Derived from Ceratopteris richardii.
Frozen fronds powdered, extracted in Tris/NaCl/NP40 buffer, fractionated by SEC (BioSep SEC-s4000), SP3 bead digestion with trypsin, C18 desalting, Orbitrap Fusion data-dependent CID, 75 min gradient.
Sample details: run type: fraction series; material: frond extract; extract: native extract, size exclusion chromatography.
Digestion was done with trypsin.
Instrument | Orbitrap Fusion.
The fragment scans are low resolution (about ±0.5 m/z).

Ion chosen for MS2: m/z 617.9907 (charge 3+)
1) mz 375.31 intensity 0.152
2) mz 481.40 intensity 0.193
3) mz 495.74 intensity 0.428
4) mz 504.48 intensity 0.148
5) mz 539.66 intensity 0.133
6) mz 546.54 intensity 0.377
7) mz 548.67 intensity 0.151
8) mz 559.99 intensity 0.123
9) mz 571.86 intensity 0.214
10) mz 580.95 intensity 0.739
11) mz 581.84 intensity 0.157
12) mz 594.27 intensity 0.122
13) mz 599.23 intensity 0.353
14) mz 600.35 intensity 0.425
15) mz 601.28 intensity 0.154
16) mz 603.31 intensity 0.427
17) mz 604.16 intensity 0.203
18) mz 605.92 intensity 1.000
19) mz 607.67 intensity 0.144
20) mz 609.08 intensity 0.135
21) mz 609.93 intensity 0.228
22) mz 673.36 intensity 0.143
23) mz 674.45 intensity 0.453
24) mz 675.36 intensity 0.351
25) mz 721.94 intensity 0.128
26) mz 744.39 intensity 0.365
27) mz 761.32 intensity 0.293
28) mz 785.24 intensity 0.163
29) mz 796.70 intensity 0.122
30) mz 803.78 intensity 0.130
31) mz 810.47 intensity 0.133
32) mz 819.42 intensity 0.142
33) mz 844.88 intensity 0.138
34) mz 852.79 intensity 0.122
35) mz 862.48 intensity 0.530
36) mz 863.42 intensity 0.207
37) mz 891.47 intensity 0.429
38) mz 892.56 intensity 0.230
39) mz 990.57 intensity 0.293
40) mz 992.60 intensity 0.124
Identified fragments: y3 at 375.31; y9^2 at 481.40; b9^2 at 495.74; b10^2 at 546.54; b11-H2O^2 at 580.95; y5 at 603.31; y5 M+1 at 604.16; b6 at 673.36; y6 at 674.45; b7 at 744.39; y7 at 761.32; y15-H2O^2 at 810.47; y15^2 at 819.42; y8 at 862.48; y8 M+1 at 863.42; b8 at 891.47; b8 M+1 at 892.56; b9 at 990.57
ID: LTDTEIAFVTSAVEIDK
Confidence: 0.99
Share of listed intensity explained: 55%; Bond coverage: 9 of 16; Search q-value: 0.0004; Organism: Ceratopteris richardii; Measured neutral mass: 1850.950 Da; Residues whose order the peaks leave open: L1-T2, D3-I6, V13-E14, I15-K17